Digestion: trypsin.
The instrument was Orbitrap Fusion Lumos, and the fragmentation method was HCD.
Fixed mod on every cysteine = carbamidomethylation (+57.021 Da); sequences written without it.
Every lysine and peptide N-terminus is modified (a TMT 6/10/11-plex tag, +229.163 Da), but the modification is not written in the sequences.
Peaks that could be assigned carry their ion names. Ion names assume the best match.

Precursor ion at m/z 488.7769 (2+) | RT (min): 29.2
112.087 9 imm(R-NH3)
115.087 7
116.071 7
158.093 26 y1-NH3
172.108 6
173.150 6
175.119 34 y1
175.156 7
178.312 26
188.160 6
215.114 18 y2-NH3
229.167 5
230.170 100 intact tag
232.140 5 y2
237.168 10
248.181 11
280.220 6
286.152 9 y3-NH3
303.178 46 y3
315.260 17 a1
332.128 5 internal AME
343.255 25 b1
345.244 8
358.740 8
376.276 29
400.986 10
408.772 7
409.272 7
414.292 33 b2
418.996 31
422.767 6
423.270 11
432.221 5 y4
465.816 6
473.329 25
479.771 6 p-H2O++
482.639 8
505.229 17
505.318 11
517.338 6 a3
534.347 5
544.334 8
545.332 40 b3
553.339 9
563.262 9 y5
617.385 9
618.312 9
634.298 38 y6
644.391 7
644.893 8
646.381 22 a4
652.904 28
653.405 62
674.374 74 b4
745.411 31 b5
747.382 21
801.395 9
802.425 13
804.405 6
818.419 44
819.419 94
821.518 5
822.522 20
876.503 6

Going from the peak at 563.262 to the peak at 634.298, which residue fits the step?
Gap: 71.036 | Match: alanine (A) | Residue mass: 71.037

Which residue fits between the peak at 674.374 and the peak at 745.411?
The observed gap, 71.037, agrees with the residue mass of alanine (A), 71.037.

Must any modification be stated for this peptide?
No modification to report.

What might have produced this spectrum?
LAMEAGR
Probability: 99%

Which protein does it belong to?
UDP-glycosyltransferase 75B1 (UGT75B1, Q9LR44), residues 429 to 435; the same sequence is also encoded elsewhere (other genes: 2).

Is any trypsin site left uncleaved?
The peptide contains none.

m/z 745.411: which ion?
The peak at m/z 745.411 belongs to b5, i.e. the first 5 residues (LAMEA), charge 1+.